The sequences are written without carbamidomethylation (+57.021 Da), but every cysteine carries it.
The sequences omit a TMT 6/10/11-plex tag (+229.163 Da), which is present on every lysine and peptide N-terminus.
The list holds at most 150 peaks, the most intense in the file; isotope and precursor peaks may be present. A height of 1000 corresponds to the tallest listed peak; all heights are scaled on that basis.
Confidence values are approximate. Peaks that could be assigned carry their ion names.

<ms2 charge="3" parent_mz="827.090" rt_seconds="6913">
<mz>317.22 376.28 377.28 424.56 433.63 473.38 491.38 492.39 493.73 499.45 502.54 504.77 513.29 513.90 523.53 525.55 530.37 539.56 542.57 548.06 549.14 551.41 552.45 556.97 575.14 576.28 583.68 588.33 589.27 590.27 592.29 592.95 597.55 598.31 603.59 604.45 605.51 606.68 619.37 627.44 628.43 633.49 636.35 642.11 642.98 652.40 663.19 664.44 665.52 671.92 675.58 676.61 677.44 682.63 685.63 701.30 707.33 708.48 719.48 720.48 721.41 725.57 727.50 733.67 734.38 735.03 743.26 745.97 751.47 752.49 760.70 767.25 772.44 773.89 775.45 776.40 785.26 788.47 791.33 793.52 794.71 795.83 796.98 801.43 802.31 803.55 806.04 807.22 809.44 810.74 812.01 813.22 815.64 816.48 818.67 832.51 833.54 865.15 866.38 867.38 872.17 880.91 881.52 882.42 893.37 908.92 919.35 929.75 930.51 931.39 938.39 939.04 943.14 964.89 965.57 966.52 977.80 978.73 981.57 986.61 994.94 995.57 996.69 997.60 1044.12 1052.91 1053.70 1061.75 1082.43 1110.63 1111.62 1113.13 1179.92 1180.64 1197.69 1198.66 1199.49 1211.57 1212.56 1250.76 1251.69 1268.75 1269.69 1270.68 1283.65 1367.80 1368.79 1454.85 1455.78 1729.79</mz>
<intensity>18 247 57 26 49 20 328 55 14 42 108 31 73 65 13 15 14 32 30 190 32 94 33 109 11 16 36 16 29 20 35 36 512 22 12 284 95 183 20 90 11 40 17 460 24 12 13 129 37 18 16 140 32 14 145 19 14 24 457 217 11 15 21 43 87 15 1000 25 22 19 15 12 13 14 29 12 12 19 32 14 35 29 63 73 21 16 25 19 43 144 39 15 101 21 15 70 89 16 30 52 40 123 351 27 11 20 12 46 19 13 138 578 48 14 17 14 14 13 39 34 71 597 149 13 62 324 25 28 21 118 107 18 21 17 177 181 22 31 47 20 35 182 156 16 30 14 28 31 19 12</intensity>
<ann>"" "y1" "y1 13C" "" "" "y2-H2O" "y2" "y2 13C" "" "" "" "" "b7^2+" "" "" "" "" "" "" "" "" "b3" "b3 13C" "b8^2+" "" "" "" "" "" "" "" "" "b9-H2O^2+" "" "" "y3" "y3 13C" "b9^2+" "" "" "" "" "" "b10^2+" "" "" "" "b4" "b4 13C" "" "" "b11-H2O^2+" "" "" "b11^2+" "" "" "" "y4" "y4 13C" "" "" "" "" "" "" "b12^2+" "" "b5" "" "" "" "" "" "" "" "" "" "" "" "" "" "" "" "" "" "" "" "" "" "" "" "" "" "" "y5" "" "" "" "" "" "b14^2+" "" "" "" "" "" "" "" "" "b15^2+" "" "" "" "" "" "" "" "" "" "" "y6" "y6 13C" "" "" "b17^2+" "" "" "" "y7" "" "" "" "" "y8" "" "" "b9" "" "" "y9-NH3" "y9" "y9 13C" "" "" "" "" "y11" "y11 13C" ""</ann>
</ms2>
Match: SPHISNCSVASDYLDLDK
Confidence: 0.99
Mods: only the fixed ones
Chemical formula: C101[13C]8H173N25[15N]2O36S
Monoisotopic mass: 2478.2466 Da
Explained intensity: 60%
Protein match: RAD51-associated protein 1 (RAD51AP1, Q96B01)
Taxon: Homo sapiens

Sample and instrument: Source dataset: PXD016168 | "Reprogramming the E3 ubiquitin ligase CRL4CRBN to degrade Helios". Taxon: Homo sapiens. Experimental condition: run type: fraction series; strain: Jurkat; material: cells; health: T-cell acute lymphoblastic leukemia cell line; time: 4 hours; tmt channels: vehicle (DMSO) x3, ALV1 1 µM, ALV2 1 µM; fraction: 14. The protein sample was treated with trypsin for digestion. Mass spectrometer: Orbitrap Fusion Lumos. Fragmentation method: CID. MS2 resolution: low (0.5 m/z tolerance).